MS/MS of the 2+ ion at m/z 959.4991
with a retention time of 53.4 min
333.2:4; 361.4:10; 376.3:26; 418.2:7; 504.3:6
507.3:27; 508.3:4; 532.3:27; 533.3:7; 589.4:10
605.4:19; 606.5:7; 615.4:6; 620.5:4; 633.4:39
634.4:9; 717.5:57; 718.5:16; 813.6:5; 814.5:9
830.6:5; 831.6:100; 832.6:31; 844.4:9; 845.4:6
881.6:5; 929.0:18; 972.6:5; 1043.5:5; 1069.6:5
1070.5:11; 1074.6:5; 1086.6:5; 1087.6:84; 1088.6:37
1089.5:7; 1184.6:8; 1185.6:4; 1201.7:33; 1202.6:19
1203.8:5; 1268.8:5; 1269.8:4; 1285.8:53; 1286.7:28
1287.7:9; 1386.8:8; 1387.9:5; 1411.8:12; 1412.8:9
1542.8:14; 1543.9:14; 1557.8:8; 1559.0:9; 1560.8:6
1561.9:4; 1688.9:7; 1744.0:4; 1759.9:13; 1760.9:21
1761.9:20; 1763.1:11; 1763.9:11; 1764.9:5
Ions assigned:
ion	m/z
y1	376.3
y2	507.3
y3	620.5
y4	717.5
y5	831.6
y7	1074.6
y9	1285.8
y10	1386.8
y12	1557.8
b1	361.4
b2	418.2
b3	532.3
b4	633.4
b6	844.4
b7	972.6
b8	1087.6
b9	1201.7
b11	1411.8
b12	1542.8
y5-H2O	813.6
y5-NH3	814.5
y9-NH3	1268.8
b4-H2O	615.4
b8-H2O	1069.6
b8-NH3	1070.5
b9-NH3	1184.6
a1	333.2
a3	504.3
a4	605.4
y2 isotope	508.3
b3 isotope	533.3
b4 isotope	634.4
y4 isotope	718.5
y5 isotope	832.6
b6 isotope	845.4
b8 isotope	1088.6
b9-NH3 isotope	1185.6
b9 isotope	1202.6
y9-NH3 isotope	1269.8
y9 isotope	1286.7
y10 isotope	1387.9
b11 isotope	1412.8
b12 isotope	1543.9
y12 isotope	1559.0
Assignment: (+229.16)-MGNTPNQDNPLMK(+229.16)
Estimated confidence: firm
Other candidates: -
Modified residues: a TMT 6/10/11-plex tag on the N-terminus and a TMT 6/10/11-plex tag on K13 | Molecular formula: C75[13C]8H138N20[15N]2O25S2 | Calculated monoisotopic mass: 1916.9854 Da | Error: -0.9 ppm | Intensity explained: 82% | Cleavages seen: 11 of 12 | From protein: Superoxide dismutase [Fe] (PECAL_4P05270, A0A8J2SSB3) | Residues: 216-228 | Organism: Pelagomonas calceolata | Measured neutral mass: 1916.984 Da

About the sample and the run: The sample under study is from Pelagomonas calceolata. Experimental condition: strain: CCMP1756; material: cells; medium: Aquil synthetic seawater; mixed conditions: iron replete, deplete and resupply at high and low light, day and night, plus pooled reference; fraction: 10. Peptides were generated by digestion with trypsin. Setup: LTQ Orbitrap Velos, CID. Fragments were measured at unit resolution, so match them within 0.5 m/z.